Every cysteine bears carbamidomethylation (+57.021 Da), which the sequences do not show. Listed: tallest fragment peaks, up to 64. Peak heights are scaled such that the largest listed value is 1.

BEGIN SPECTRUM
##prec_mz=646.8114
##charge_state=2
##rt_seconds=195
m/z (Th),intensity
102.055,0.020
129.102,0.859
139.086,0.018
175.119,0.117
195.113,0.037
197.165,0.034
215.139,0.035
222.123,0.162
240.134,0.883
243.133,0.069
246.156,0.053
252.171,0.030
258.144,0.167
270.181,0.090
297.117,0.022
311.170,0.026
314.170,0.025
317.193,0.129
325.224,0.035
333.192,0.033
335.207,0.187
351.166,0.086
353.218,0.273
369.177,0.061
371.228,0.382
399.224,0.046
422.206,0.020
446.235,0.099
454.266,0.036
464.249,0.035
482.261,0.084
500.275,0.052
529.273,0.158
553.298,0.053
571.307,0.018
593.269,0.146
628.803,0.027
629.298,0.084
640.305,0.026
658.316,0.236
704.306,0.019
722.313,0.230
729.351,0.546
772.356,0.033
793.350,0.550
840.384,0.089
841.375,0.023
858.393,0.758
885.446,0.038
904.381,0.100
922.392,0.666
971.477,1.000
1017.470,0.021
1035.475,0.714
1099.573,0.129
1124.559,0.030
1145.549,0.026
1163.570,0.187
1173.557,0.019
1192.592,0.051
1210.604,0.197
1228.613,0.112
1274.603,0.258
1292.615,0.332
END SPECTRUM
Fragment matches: a1 102.055, y1 175.119, int. LE-CO 215.139, b2-H2O 240.134, int. LE 243.133, y2 246.156, b2 258.144, int. LEA 314.170, y3 317.193, b3-H2O 353.218, b3 371.228, y4 446.235, b4-H2O 482.261, b4 500.275, y5-CH4SO 529.273, b5-H2O 553.298, b5 571.307, y5 593.269, y6-CH4SO 658.316, y6-H2O 704.306, y6 722.313, y7-CH4SO 729.351, y7 793.350, y8-CH4SO 858.393, y8-H2O 904.381, y8 922.392, y9-CH4SO 971.477, y9-H2O 1017.470, y9 1035.475, y10-CH4SO 1099.573, y10 1163.570, precursor 1292.615
Proposed peptide: EKLEAEM(+15.99)EAAR (very strong)
Mods: oxidation on M7
Formula: C52H89N15O21S
Monoisotopic mass: 1291.6078 Da
Error: +0.3 ppm
Explained intensity: 74%
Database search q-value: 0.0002
Neutral mass: 1291.608 Da
Stretches of unproven order: none

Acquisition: The digesting enzyme was trypsin. The data come from Orbitrap Fusion Lumos.